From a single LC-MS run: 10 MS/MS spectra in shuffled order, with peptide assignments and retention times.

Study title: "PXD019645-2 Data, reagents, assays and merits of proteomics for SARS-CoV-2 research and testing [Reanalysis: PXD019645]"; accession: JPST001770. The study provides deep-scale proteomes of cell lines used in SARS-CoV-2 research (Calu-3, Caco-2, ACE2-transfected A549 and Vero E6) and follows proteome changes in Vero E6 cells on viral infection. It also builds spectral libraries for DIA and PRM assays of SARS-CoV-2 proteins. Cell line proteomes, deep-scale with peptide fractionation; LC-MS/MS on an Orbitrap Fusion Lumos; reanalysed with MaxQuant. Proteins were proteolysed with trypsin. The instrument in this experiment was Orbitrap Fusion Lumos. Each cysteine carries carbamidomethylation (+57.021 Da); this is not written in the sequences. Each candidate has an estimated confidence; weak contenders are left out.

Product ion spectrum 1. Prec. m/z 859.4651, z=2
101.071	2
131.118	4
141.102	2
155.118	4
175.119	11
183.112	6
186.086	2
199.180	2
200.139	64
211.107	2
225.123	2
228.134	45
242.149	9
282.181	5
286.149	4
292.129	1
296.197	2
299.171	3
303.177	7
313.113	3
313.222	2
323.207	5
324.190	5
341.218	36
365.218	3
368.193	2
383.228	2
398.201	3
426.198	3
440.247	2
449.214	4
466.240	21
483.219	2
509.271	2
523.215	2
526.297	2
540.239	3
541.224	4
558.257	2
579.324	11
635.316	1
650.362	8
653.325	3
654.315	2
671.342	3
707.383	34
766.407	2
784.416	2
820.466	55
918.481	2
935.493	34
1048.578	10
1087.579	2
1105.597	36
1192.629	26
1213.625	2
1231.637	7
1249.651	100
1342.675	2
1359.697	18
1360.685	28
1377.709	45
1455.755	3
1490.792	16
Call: NLLQGSGLDLGAIYQR
Confidence: firm, 99%
Matched peaks: 101.071 imm Q; 175.119 y1; 186.086 internal QG; 200.139 a2; 211.107 b2-17; 228.134 b2; 242.149 internal LQ; 286.149 y2-17; 292.129 internal YQ; 299.171 internal LQG; 303.177 y2; 313.222 a3; 323.207 b3-18; 324.190 b3-17; 341.218 b3; 449.214 y3-17; 466.240 y3; 509.271 b5-17; 526.297 b5; 579.324 y4; 650.362 y5; 653.325 b7-17; 707.383 y6; 766.407 b8-17; 820.466 y7; 935.493 y8; 1048.578 y9; 1087.579 y10-18; 1105.597 y10; 1192.629 y11; 1231.637 y12-18; 1249.651 y12; 1359.697 y13-18; 1360.685 y13-17; 1377.709 y13; 1490.792 y14
RT (min): 14.6

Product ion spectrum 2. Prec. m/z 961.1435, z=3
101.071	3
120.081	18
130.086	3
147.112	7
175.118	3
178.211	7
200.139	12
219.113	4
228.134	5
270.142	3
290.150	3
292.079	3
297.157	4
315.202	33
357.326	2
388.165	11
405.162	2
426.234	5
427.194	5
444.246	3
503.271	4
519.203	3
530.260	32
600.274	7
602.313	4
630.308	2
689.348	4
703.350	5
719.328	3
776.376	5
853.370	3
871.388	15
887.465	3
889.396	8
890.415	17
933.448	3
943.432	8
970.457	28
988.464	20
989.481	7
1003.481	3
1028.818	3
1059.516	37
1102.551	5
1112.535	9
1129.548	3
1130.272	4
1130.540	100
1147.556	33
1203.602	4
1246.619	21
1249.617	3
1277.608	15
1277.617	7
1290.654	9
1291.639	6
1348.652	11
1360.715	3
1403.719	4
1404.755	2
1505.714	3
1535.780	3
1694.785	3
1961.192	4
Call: RAEQDSTTVAAFASSLVSGLNSSASEPAK
Confidence: firm, 99%
Matched peaks: 101.071 imm Q; 120.081 imm F; 130.086 y1-17; 147.112 y1; 200.139 y2-18; 219.113 internal AF; 228.134 internal LN; 290.150 internal AAF; 315.202 y3; 405.162 internal DSTT; 426.234 y4-18; 444.246 y4; 530.260 b10^2; 600.274 b5; 602.313 y6; 630.308 b12-18^2; 689.348 y7; 776.376 y8; 871.388 b8-18; 889.396 b8; 890.415 y9; 970.457 b9-18; 988.464 b9; 1059.516 b10; 1102.551 a11; 1112.535 b11-18; 1129.548 y12-18; 1130.540 b11; 1147.556 y12; 1246.619 y13; 1249.617 a12; 1277.608 b12; 1348.652 b13
RT (min): 14.6

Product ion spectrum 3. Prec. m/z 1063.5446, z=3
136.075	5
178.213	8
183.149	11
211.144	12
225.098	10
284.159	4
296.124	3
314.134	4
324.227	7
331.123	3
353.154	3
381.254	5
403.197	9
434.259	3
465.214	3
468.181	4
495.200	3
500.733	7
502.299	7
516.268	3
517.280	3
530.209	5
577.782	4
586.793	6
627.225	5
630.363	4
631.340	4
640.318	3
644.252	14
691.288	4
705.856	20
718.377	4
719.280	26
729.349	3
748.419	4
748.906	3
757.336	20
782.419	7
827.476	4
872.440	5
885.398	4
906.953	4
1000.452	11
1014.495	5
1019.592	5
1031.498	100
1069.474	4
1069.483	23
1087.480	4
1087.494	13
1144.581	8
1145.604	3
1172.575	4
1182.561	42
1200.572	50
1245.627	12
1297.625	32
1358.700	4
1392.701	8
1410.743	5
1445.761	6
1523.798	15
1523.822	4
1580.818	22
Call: SHQDNHPLASLPLLGYSLTIPSESENIQK
Confidence: firm, 99%
Matched peaks: 136.075 imm Y; 183.149 internal PL-28; 211.144 internal PL; 225.098 b2; 296.124 internal PSE-18; 314.134 internal PSE; 324.227 internal LPL; 331.123 internal SEN; 353.154 b3; 465.214 b8^2; 468.181 b4; 500.733 b9^2; 502.299 y4; 530.209 internal PSESE; 631.340 y5; 640.318 b12-18^2; 644.252 internal PSESEN; 691.288 a6; 705.856 b13^2; 718.377 y6; 719.280 b6; 872.440 b16^2; 906.953 b17-18^2; 1000.452 b9; 1014.495 b19-17^2; 1031.498 y9; 1069.483 b10-18; 1087.494 b10; 1144.581 y10; 1172.575 a11; 1182.561 b11-18; 1200.572 b11; 1245.627 y11; 1297.625 b12; 1358.700 y12; 1392.701 b13-18; 1445.761 y13; 1523.798 b14; 1580.818 b15
RT (min): 14.7

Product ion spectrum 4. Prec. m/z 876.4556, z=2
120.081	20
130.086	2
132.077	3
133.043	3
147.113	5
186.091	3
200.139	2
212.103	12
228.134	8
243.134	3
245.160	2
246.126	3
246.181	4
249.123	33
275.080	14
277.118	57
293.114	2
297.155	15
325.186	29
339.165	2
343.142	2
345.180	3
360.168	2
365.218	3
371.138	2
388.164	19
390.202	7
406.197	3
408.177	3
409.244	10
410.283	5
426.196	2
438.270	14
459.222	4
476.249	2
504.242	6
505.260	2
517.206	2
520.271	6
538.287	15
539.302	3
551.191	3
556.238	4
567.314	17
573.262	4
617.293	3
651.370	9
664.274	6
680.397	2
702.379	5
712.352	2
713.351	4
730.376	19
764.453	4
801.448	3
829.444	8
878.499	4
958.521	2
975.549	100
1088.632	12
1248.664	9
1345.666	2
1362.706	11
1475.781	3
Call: FEINCIPNLIEYVK
Confidence: firm, 99%
Matched peaks: 120.081 imm F; 130.086 y1-17; 133.043 imm C(cam); 147.113 y1; 200.139 internal IN-28; 212.103 internal PN; 228.134 internal IN; 243.134 internal EI; 246.181 y2; 249.123 a2; 275.080 internal NC; 277.118 b2; 293.114 internal EY; 325.186 internal IPN; 388.164 internal INC; 390.202 b3; 406.197 internal IEY; 409.244 y3; 438.270 internal IPNL; 476.249 a4; 504.242 b4; 517.206 internal EINC; 520.271 y4-18; 538.287 y4; 567.314 internal PNLIE; 651.370 y5; 664.274 b5; 730.376 internal PNLIEY; 764.453 y6; 878.499 y7; 958.521 y8-17; 975.549 y8; 1088.632 y9; 1248.664 y10; 1362.706 y11; 1475.781 y12
RT (min): 16.4

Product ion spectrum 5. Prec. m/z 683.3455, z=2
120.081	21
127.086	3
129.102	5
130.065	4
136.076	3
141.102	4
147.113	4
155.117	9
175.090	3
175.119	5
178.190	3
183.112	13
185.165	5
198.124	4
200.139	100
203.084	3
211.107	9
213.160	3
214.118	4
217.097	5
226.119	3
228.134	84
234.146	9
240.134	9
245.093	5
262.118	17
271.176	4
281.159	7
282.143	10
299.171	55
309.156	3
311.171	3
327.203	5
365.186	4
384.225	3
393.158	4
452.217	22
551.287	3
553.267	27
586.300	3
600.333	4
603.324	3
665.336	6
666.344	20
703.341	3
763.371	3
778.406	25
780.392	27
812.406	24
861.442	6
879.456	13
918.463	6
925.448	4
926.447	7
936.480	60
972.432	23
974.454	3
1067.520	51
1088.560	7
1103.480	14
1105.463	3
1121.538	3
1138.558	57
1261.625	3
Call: NLAMGVNLTSMSK
Confidence: firm, 99%
Matched peaks: 129.102 y1-18; 147.113 y1; 175.090 internal AM-28; 200.139 a2; 203.084 internal AM; 211.107 b2-17; 214.118 internal VN; 228.134 b2; 234.146 y2; 271.176 a3; 281.159 b3-18; 282.143 b3-17; 299.171 b3; 327.203 internal VNL; 365.186 y3; 384.225 internal GVNL; 452.217 y4; 553.267 y5; 586.300 b6; 666.344 y6; 763.371 y7-17; 780.392 y7; 861.442 y8-18; 879.456 y8; 918.463 y9-18; 936.480 y9; 1067.520 y10; 1121.538 y11-17; 1138.558 y11
RT (min): 11.6

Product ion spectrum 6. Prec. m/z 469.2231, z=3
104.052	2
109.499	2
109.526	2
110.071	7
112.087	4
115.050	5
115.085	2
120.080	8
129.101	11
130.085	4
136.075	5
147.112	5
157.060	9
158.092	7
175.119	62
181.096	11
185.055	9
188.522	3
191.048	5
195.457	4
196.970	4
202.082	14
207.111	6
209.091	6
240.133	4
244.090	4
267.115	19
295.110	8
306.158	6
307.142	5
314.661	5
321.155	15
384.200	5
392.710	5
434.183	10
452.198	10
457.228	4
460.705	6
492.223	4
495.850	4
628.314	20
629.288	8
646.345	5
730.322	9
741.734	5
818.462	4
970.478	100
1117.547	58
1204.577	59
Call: SNSFGERPGGGGGAR
Confidence: firm, 99%
Matched peaks: 112.087 imm R-17; 115.050 internal GG; 120.080 imm F; 158.092 y1-17; 175.119 y1; 185.055 b2-17; 202.082 b2; 314.661 y8^2; 384.200 y9-17^2; 392.710 y9^2; 457.228 y10^2; 628.314 y8; 970.478 y11; 1117.547 y12; 1204.577 y13
RT (min): 3.9

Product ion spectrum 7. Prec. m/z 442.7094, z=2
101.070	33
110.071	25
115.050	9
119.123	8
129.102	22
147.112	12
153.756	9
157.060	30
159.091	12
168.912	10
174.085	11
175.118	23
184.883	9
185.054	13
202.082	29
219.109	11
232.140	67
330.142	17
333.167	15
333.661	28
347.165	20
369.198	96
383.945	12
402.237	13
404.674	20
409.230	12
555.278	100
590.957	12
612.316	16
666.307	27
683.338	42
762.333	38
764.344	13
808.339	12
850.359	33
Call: SNQWHGR
Confidence: firm, 99%
Matched peaks: 101.070 imm Q; 110.071 imm H; 159.091 imm W; 174.085 a2; 175.118 y1; 185.054 b2-17; 202.082 b2; 232.140 y2; 330.142 b3; 333.661 y5-17^2; 369.198 y3; 555.278 y4; 666.307 y5-17; 683.338 y5
RT (min): 2.3

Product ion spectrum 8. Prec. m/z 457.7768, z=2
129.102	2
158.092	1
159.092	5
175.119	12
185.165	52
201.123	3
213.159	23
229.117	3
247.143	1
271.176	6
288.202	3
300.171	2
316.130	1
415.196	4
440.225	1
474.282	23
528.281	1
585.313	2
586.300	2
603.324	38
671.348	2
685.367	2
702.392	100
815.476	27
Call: VLVEWLR
Confidence: firm, 99%
Matched peaks: 158.092 y1-17; 159.092 imm W; 175.119 y1; 185.165 a2; 201.123 internal VE-28; 213.159 b2; 229.117 internal VE; 271.176 y2-17; 288.202 y2; 300.171 internal WL; 316.130 internal EW; 415.196 internal VEW; 474.282 y3; 528.281 internal LVEW; 585.313 y4-18; 586.300 y4-17; 603.324 y4; 685.367 y5-17; 702.392 y5; 815.476 y6
RT (min): 12.6

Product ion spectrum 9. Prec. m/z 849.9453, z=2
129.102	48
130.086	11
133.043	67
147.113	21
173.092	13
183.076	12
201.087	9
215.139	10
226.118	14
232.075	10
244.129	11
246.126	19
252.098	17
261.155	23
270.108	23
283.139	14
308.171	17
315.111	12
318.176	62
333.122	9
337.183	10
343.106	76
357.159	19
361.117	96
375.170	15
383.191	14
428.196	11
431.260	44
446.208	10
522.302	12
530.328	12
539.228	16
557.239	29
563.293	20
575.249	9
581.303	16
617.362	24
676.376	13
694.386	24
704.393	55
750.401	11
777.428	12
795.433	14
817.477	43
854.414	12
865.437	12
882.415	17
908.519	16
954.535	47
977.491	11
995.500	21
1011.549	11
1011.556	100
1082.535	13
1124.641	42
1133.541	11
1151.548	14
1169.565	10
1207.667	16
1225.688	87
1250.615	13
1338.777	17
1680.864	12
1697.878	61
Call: EACITLGHLSSVLGNK
Confidence: firm, 99%
Matched peaks: 129.102 y1-18; 130.086 y1-17; 133.043 imm C(cam); 147.113 y1; 173.092 a2; 183.076 b2-18; 201.087 b2; 215.139 internal IT; 232.075 internal AC; 244.129 y2-17; 261.155 y2; 308.171 internal LGH; 318.176 y3; 333.122 a3; 343.106 b3-18; 357.159 internal CIT-18; 361.117 b3; 375.170 internal CIT; 431.260 y4; 446.208 internal ACIT; 530.328 y5; 557.239 b5-18; 575.249 b5; 617.362 y6; 704.393 y7; 817.477 y8; 854.414 a8; 882.415 b8; 954.535 y9; 977.491 b9-18; 995.500 b9; 1011.556 y10; 1082.535 b10; 1124.641 y11; 1151.548 b11-18; 1169.565 b11; 1207.667 y12-18; 1225.688 y12; 1250.615 b12-18; 1338.777 y13
RT (min): 11.7

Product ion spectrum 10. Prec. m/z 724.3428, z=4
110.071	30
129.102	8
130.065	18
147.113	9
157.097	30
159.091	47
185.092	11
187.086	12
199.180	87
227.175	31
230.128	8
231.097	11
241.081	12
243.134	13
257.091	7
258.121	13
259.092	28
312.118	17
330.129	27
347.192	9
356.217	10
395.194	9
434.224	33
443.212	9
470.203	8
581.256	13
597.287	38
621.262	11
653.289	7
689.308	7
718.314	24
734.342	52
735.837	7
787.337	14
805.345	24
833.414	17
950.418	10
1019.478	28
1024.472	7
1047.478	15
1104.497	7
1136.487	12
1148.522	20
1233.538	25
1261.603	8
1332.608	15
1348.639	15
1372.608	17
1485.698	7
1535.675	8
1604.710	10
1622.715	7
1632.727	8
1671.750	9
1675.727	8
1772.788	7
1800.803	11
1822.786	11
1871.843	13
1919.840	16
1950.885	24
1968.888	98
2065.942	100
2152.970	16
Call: LIEEAWSPPAEGEHSLEGEVHYSAEK
Confidence: firm, 99%
Matched peaks: 110.071 imm H; 129.102 y1-18; 147.113 y1; 157.097 internal SP-28; 159.091 imm W; 185.092 internal SP; 199.180 a2; 227.175 b2; 231.097 internal EE-28; 241.081 internal EE-18; 243.134 internal IE; 259.092 internal EE; 312.118 internal EEA-18; 330.129 internal EEA; 347.192 y3; 356.217 b3; 395.194 internal PPAE; 434.224 y4; 443.212 internal IEEA; 581.256 internal PPAEGE; 597.287 y5; 621.262 internal PAEGEH; 734.342 y6; 833.414 y7; 1019.478 y9; 1024.472 y19-18^2; 1148.522 y10; 1261.603 y11; 1348.639 y12; 1485.698 y13; 1671.750 y15; 1800.803 y16; 1871.843 y17; 1950.885 y18-18; 1968.888 y18; 2065.942 y19; 2152.970 y20
RT (min): 10.4